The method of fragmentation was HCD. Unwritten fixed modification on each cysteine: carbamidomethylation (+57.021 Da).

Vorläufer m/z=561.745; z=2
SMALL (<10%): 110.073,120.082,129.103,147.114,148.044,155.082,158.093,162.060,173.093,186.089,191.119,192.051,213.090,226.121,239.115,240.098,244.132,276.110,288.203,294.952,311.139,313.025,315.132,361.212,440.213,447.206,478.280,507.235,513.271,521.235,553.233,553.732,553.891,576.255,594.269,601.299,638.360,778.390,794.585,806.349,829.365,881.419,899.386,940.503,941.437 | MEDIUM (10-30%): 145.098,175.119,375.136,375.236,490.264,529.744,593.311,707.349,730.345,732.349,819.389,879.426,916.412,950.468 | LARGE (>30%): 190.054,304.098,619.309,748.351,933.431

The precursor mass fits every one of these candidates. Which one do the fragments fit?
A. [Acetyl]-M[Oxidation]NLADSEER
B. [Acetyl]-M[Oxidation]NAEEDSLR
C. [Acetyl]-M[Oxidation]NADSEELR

It is B, [Acetyl]-M[Oxidation]NAEEDSLR. Matched b and y ions: 5 for A, 11 for B and 8 for C.

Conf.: near certain, 99%
Annotated peaks: 933.431 -> y8; 190.054 -> b1; 748.351 -> y6; 304.098 -> b2; 619.309 -> y5; 819.389 -> y7; 375.236 -> y3; 916.412 -> y8-NH3; 375.136 -> b3; 175.119 -> y1; 490.264 -> y4; 730.345 -> y6-H2O; 529.744 -> parent-CH4SO^2; 158.093 -> y1-NH3; 186.089 -> internal-NA; 162.060 -> a1; 601.299 -> y5-H2O; 315.132 -> internal-NAE; 240.098 -> b2-CH4SO; 553.732 -> parent-NH3^2+i; 553.233 -> parent-NH3^2; 311.139 -> b3-CH4SO; 288.203 -> y2